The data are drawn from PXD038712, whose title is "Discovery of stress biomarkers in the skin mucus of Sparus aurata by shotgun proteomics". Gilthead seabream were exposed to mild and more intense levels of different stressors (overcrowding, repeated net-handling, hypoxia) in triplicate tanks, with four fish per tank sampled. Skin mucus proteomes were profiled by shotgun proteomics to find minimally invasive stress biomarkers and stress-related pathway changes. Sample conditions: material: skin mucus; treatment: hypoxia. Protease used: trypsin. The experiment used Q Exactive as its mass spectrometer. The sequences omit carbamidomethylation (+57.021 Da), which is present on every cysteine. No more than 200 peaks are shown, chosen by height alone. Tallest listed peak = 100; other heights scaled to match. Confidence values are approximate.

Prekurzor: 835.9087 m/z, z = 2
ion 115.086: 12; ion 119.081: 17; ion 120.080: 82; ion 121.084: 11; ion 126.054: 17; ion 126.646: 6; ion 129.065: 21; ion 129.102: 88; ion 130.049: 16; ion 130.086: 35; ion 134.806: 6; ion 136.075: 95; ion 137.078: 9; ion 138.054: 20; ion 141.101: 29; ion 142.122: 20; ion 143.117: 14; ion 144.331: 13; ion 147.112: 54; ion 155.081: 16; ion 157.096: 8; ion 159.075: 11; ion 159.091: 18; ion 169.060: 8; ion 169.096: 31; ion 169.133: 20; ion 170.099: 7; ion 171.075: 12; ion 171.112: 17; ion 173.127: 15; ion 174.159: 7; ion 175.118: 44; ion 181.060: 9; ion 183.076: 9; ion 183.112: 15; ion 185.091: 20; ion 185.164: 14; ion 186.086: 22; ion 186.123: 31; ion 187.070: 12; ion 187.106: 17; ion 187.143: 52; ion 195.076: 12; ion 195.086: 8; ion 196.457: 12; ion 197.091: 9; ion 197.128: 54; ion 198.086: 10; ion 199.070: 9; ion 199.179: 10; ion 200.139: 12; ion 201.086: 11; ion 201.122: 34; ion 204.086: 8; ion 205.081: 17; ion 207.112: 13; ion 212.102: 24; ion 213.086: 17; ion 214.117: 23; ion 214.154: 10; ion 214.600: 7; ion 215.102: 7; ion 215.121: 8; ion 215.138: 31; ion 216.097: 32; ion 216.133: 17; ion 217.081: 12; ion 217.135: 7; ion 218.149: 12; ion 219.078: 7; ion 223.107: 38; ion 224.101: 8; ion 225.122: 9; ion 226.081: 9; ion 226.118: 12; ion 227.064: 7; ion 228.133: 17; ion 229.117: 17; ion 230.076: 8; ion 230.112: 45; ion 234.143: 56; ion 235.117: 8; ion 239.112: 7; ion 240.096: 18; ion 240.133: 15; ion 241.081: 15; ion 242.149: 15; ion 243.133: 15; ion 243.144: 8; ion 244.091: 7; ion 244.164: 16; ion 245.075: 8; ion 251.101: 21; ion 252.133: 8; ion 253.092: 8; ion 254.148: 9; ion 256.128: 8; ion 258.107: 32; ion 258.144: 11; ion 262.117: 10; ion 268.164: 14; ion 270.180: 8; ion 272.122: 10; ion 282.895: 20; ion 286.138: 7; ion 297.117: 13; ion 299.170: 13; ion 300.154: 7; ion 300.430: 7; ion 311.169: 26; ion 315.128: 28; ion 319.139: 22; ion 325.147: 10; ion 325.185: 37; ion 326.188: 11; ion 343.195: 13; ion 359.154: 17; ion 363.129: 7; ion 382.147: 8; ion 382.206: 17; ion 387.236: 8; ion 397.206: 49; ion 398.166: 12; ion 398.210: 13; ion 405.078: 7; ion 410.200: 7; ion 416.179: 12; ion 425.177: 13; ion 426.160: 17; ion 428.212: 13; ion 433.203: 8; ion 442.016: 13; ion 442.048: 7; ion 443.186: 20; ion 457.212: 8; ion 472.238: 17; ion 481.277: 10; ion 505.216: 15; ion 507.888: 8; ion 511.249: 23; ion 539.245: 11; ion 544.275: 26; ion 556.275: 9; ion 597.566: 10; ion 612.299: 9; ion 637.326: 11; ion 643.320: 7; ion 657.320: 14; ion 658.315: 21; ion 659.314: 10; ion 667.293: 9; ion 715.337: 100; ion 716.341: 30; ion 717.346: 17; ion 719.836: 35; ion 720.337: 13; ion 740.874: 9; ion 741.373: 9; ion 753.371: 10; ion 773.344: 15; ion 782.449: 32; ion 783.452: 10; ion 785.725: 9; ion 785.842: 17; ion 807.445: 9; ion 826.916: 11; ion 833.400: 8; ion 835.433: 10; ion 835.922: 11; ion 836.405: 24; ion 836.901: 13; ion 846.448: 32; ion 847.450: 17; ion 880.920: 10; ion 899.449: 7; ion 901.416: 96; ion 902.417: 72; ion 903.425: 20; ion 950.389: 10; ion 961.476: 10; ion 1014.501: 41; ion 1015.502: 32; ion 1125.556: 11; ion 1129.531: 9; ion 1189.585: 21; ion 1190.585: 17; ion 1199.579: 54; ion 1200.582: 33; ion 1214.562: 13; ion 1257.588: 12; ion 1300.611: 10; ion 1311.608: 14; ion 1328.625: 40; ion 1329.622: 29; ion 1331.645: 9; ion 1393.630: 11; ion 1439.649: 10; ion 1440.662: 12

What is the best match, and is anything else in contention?
LTQEGQIWGNFYSK [0.99]

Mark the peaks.
y1: 147.112
y2: 234.143
y3: 397.206
y4: 544.275
y5: 658.315
y6: 715.337
y7: 901.416
y8: 1014.501
y10: 1199.579
y11: 1328.625
b2: 215.138
b3: 343.195
b4: 472.238
b6: 657.320
y1-H2O: 129.102
y1-NH3: 130.086
y2-H2O: 216.133
y12-NH3: 1439.649
y12-H2O 2+: 719.836
b2-H2O: 197.128
b3-H2O: 325.185
b5-H2O: 511.249
b7-NH3: 753.371
b11-NH3: 1257.588
a2: 187.143
internal-EG-CO: 159.075
internal-EG-H2O: 169.060
internal-GQ: 186.086
internal-EG: 187.070
internal-TQ-H2O: 212.102
internal-QI-CO: 214.154
internal-YS-CO: 223.107
internal-TQ: 230.112
internal-QE-H2O: 240.096
internal-QI: 242.149
internal-YS: 251.101
internal-QE: 258.107
internal-NF: 262.117
internal-QEG-H2O: 297.117
internal-GQI: 299.170
internal-QEG: 315.128
internal-GNF: 319.139
internal-TQE: 359.154
internal-FYS: 398.166
internal-TQEG: 416.179
internal-NFY: 425.177
internal-EGQI: 428.212
internal-QEGQ: 443.186
internal-WGNF: 505.216
Imm-F: 120.080
Imm-Y: 136.075
Imm-W: 159.091
Imm-F isotope: 121.084
Imm-Y isotope: 137.078
b3-H2O isotope: 326.188
y3 isotope: 398.210
y5 isotope: 659.314
y6 isotope: 716.341
y6 2nd isotope: 717.346
y12-H2O 2+ isotope: 720.337
y7 isotope: 902.417
y7 2nd isotope: 903.425
y8 isotope: 1015.502
y10 isotope: 1200.582
y11 isotope: 1329.622
y12-NH3 isotope: 1440.662

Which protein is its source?
Angiotensin-converting enzyme (ACE2, A0A671WQS0), residues 63 to 76.

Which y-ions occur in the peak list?
y1, y2, y3, y4, y5, y6, y7, y8, y10 and y11.